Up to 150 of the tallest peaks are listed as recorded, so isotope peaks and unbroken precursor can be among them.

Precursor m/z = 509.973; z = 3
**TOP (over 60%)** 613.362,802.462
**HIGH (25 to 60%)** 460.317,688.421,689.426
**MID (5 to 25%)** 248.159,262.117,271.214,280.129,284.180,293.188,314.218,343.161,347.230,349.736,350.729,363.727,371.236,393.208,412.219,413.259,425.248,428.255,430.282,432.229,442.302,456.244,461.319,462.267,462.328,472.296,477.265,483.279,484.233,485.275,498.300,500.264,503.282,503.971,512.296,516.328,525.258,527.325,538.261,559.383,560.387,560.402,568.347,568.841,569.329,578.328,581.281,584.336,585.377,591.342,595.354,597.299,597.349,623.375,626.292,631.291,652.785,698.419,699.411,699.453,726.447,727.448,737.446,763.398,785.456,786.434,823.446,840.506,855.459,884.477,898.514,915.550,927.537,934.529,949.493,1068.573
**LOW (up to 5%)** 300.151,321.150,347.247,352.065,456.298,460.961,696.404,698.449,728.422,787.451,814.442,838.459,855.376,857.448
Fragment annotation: 248.159 y2; 347.230 y3; 460.317 y4; 559.383 y5; 688.421 y6; 802.462 y7; 915.550 y8; 314.218 b3; 371.236 b4; 613.362 b6; 726.447 b7; 363.727 b7++; 840.506 b8; 485.275 b9++; 591.342 b11++; 442.302 y4-H2O; 898.514 y8-NH3; 595.354 b6-H2O; 698.449 a7; 503.971 precursor-H2O+++; 343.161 int NEV; 456.244 int LNEV; 461.319 y4 iso1; 727.448 b7 iso1
Candidate peptides: {"GKKGEILNEVIVTK": "confident"}
PTMs: none
Molecular formula: C68H122N18O21
Protein's organism: Flavobacterium johnsoniae

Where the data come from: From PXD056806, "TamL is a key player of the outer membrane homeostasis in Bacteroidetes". The biological source of the sample is Flavobacterium johnsoniae. Sample conditions: medium: CYE medium. The digest was prepared with trypsin. The measurements were made on timsTOF Pro.